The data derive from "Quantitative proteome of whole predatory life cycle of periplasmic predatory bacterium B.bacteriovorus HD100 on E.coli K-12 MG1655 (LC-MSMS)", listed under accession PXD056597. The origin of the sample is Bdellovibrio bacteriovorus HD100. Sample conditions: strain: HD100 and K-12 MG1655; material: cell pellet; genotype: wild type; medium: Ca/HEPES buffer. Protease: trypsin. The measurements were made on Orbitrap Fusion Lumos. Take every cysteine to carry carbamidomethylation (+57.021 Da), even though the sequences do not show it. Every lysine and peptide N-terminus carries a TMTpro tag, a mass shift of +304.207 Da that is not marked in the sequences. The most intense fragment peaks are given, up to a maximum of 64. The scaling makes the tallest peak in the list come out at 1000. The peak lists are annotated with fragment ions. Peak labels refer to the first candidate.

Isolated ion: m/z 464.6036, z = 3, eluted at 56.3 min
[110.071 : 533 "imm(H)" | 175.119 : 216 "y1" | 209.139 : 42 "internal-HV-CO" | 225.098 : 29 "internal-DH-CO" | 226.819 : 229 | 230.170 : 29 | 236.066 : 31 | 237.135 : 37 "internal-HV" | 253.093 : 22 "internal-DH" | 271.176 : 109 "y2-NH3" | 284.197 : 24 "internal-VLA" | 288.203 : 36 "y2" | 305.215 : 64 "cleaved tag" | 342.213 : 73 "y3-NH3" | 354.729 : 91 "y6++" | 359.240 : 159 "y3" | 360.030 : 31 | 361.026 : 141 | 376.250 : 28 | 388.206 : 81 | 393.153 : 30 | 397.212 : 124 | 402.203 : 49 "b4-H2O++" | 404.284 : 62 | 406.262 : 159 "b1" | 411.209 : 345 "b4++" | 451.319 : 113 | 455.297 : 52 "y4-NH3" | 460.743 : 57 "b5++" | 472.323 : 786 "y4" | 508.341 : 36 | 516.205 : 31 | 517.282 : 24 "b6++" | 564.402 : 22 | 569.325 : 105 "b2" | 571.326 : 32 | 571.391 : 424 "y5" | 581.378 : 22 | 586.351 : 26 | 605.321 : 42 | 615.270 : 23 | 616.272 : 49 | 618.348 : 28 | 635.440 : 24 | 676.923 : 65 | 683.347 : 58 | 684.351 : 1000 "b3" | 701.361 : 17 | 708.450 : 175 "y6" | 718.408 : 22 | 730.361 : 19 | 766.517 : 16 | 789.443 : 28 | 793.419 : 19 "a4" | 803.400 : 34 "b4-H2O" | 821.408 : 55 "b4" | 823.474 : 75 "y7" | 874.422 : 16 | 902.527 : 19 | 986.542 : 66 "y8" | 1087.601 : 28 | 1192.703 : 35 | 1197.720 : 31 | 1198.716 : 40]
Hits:
- TYDHVLALR | 0.99
Modified residues: only the fixed ones
Calculated mass: 1390.7893 Da
Precursor error: -0.3 ppm
Backbone bonds with an ion: 8 of 8
Measured neutral mass: 1390.789 Da
Residues whose order the peaks leave open: none